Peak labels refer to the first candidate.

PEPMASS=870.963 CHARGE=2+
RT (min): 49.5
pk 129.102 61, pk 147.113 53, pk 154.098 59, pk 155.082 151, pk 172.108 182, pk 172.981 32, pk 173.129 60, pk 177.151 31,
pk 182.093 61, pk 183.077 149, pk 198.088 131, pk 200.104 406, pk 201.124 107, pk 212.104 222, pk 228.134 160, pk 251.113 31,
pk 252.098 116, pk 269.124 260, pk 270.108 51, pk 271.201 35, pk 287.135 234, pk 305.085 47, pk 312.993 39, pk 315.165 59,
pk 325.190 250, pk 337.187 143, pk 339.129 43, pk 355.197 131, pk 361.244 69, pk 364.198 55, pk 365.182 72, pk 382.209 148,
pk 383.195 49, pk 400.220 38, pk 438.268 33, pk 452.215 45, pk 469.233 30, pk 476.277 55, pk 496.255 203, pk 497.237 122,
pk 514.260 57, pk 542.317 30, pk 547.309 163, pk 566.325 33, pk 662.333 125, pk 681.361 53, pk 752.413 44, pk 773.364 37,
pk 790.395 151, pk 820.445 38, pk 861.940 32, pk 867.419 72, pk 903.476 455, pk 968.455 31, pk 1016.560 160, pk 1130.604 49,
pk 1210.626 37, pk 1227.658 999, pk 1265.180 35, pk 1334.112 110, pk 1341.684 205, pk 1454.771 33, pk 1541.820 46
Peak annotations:
mz,ion
147.11,y1 +K
361.24,y3 +TI
476.28,y4 +D
547.31,y5 +A
662.33,y6 +D
790.40,y7 +Q
903.48,y8 +L
1016.56,y9 +I
1130.60,y10 +N
1227.66,y11 +P
1454.77,y13 +LN
1541.82,y14 +S
200.10,b2 +QA
287.14,b3 +S
400.22,b4 +L
514.26,b5 +N
129.10,y1-H2O
773.36,y7-NH3
1210.63,y11-NH3
182.09,b2-H2O
183.08,b2-NH3
269.12,b3-H2O
270.11,b3-NH3
382.21,b4-H2O
383.20,b4-NH3
496.26,b5-H2O
497.24,b5-NH3
172.11,a2
173.13,internal SL-CO
201.12,internal SL
212.10,internal NP
228.13,internal LN
315.17,internal SLN
325.19,internal LNP
438.27,internal PNIL
681.36,internal PNILQD
Putative IDs:
  QASLNPNILQDADTIK (0.99)
Mods: none; Formula: C74H125N21O27; Bond coverage: 13 of 15; Residues the ladder does not order: Q1-A2, T14-I15

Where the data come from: The sample originates from Sordaria macrospora. Experimental condition: genotype: wild type; medium: SWG medium. Proteins were digested with trypsin. Note that the data were acquired on Q Exactive HF with HCD fragmentation.